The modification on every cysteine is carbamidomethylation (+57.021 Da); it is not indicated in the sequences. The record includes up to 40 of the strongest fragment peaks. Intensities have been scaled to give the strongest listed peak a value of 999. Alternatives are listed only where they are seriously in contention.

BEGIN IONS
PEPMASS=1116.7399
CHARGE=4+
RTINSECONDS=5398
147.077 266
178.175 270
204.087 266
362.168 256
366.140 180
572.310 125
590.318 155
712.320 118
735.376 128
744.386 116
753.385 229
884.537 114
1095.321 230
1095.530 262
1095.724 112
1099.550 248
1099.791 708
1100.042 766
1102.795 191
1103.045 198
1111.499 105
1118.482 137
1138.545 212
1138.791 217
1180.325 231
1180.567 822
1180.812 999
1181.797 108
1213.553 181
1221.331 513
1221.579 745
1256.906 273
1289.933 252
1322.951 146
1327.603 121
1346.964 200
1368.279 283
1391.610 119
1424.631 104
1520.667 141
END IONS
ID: SFRPLLGLPDADDDAFEEYSADVEEEEPEADHPQMGVSQQ isolated at M+1
Certainty: tentative
Runners-up: SFRPLLGLPDADDDAFEEYSADVEEEEPEADHPQ(deam)MGVSQQ (doubtful)
The 1 Da shift has two readings: isotope or deamidation.
Neutral mass: 4462.930 Da (M+1 peak)
Annotation, assuming the first:
y1 147.077
y3 362.168
b27^2 1520.667
y13^2 712.320
b8 884.537
b20-NH3^2 1111.499

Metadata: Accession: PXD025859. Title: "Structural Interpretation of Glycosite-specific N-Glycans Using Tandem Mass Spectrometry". Sample details: organism: Mus musculus; material: brain; treatment: hexosaminidase. The protease here was trypsin. MS/MS on Orbitrap Fusion Lumos, fragmentation by HCD.